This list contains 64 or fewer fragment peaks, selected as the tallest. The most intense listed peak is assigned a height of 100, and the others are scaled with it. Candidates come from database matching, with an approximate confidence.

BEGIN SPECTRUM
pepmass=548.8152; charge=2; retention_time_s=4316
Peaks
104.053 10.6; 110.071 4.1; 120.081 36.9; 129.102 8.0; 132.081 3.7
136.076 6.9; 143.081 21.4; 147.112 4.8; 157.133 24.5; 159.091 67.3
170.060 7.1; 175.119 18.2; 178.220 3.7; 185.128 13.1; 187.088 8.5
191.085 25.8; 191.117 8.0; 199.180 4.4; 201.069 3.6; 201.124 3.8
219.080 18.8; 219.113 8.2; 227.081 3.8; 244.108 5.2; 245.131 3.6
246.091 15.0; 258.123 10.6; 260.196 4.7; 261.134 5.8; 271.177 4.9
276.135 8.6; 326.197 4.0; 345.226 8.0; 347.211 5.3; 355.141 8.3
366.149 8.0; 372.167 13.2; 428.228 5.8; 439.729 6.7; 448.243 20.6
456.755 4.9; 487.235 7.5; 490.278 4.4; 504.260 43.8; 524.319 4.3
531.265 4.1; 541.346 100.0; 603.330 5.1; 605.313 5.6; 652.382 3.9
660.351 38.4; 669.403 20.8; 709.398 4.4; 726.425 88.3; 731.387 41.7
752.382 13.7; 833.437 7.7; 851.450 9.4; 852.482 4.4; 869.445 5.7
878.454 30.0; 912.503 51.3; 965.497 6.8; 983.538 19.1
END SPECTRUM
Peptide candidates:
- LAWGQPVGLR, probability 99%
Mods: none; Elemental formula: C51H81N15O12; Precursor mass error: -2.8 ppm; Intensity explained: 50%; Bonds covered: 7 of 9; Protein match: Glutamine--tRNA ligase (QARS1, P47897); Position in protein: 630-639; Species: Homo sapiens; Order not shown by the fragments: P6-V7, G8-L9
Peak assignments: 157.133 is a2; 159.091 is immonium W; 175.119 is y1; 185.128 is b2; 244.108 is internal WG; 258.123 is internal AW; 271.177 is y5^2+; 345.226 is y3; 372.167 is internal WGQ; 428.228 is b4; 448.243 is y8-NH3^2+; 456.755 is y8^2+; 524.319 is y5-NH3; 541.346 is y5; 652.382 is y6-NH3; 669.403 is y6; 709.398 is y7-NH3; 726.425 is y7; 912.503 is y8; 983.538 is y9

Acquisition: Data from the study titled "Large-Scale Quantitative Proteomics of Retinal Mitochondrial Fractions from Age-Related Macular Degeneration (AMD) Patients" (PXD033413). Source organism: Homo sapiens. Protein digestion was performed with trypsin. MS used: Orbitrap Fusion Lumos.